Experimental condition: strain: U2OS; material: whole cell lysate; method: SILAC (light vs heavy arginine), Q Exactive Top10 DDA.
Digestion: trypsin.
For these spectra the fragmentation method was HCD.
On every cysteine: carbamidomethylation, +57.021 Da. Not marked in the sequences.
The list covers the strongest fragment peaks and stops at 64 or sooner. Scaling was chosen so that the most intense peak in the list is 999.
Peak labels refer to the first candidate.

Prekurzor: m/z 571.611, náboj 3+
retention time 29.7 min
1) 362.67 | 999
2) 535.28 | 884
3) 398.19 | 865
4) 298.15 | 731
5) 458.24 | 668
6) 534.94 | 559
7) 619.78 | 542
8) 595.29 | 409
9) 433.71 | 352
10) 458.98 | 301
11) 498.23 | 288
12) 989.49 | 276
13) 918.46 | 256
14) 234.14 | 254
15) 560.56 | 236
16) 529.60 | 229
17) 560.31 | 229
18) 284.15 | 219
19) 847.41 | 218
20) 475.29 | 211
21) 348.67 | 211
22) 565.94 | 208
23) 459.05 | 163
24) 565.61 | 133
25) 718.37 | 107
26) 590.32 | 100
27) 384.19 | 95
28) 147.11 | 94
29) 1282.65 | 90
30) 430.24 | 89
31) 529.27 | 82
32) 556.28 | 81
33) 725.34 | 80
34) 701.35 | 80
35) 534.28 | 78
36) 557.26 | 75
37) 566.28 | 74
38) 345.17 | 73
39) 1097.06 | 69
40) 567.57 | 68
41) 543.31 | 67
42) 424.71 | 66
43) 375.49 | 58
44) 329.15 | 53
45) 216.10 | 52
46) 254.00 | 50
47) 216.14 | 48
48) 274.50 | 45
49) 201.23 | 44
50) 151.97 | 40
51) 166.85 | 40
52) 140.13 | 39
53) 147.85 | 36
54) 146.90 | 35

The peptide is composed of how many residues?
15 residues long.

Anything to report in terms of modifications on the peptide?
Yes, the peptide has deamidation on Q9.

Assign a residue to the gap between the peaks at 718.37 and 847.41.
The peaks are 129.04 apart, matching glutamine (Q) with deamidation with residue mass 129.04.

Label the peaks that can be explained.
362.67 (b6++), 398.19 (b7++), 298.15 (b5++), 458.24 (b4), 619.78 (b11++), 595.29 (b5), 433.71 (b8++), 498.23 (b9++), 989.49 (y9), 918.46 (y8), 234.14 (y2), 847.41 (y7), 475.29 (y4), 565.94 (precursor-NH3+++), 565.61 (precursor-H2O+++), 718.37 (y6), 590.32 (y5), 147.11 (y1), 430.24 (a4), 701.35 (y6-NH3), 345.17 (y3-NH3), 424.71 (b8-H2O++), 329.15 (int. AQ(+0.98)Q), 216.10 (int. QS), 216.14 (y2-H2O)

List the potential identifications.
RTAEHEAAQ(+0.98)QDLQSK - 0.99

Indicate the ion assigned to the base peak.
The peak at m/z 362.67 is assigned to b6++, which represents the first 6 residues (RTAEHE), charge 2+.

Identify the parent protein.
Kinectin (KTN1, Q86UP2), residues 507 to 521.